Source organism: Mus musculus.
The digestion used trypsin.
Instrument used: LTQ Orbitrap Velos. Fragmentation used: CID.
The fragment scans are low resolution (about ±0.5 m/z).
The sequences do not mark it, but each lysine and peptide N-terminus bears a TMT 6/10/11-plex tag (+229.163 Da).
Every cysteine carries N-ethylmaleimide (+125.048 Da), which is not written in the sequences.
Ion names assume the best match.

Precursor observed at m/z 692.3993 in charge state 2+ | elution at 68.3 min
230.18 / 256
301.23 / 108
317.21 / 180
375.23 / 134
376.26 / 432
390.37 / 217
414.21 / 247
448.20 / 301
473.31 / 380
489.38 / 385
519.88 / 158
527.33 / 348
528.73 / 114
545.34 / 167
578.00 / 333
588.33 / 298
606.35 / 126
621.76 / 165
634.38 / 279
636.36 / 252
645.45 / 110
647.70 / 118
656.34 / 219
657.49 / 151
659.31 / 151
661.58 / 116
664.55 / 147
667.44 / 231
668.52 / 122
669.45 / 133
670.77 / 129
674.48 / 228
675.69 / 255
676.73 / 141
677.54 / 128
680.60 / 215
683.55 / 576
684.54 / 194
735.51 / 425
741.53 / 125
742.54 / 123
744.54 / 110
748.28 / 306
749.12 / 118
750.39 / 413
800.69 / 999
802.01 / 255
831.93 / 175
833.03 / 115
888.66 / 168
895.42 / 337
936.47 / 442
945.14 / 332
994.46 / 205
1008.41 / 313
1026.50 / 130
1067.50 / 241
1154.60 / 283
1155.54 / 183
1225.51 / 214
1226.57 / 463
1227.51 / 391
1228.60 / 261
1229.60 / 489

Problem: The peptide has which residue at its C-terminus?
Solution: Lysine, written K.

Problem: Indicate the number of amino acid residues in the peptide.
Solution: 7 amino acid residues.

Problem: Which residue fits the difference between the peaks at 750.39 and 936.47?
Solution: Difference 186.08, in line with tryptophan (W) (residue mass 186.08).

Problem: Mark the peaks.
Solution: 376.26 y1 +K; 489.38 y2 +L; 636.36 y3 +F; 750.39 y4 +N; 936.47 y5 +W; 1067.50 y6 +M; 317.21 b1 +S; 448.20 b2 +M; 634.38 b3 +W; 748.28 b4 +N; 895.42 b5 +F; 1008.41 b6 +L; 606.35 a3; 683.55 precursor-H2O^2+; 749.12 b4 isotope

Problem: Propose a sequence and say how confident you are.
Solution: SMWNFLK
ID confidence: almost certain, 99%

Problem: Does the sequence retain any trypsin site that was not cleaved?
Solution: No site was missed.

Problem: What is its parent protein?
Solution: Peroxisomal biogenesis factor 3 (Pex3, Q9QXY9), residues 4 to 10.

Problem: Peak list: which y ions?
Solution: y1, y2, y3, y4, y5 and y6.

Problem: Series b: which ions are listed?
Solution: b1, b2, b3, b4, b5 and b6.